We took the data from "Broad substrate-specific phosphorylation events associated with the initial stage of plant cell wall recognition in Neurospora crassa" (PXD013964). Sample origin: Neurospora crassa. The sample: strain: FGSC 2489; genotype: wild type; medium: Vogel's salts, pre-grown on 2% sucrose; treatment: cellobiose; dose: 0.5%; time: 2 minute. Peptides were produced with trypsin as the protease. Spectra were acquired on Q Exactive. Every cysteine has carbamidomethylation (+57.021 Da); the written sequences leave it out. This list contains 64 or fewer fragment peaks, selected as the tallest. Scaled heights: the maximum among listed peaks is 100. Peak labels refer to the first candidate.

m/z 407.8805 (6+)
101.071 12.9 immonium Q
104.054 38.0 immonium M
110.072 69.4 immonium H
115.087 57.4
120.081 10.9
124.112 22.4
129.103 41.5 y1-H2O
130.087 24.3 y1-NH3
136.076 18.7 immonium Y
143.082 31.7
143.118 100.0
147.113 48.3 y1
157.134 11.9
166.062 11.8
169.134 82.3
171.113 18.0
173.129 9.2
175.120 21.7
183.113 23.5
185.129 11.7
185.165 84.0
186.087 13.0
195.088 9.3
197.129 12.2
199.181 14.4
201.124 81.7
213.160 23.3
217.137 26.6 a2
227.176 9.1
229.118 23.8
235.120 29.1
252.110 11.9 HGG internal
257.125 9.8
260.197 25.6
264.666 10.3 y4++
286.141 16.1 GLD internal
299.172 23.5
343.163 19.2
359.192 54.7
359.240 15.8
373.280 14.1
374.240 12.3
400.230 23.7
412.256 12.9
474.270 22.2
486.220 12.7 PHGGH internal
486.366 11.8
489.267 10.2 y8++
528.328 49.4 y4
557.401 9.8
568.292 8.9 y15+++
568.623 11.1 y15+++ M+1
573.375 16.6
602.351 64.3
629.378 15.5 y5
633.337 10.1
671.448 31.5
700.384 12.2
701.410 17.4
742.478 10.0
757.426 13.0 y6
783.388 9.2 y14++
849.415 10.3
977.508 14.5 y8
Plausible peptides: {"LMGLDLPHGGHLSHGYQTPQRK": "90%"}
Modified residues: none
Precursor error: +0.3 ppm
Explained intensity: 29%
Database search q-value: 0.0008
From protein: Serine hydroxymethyltransferase, cytosolic (for, P34898)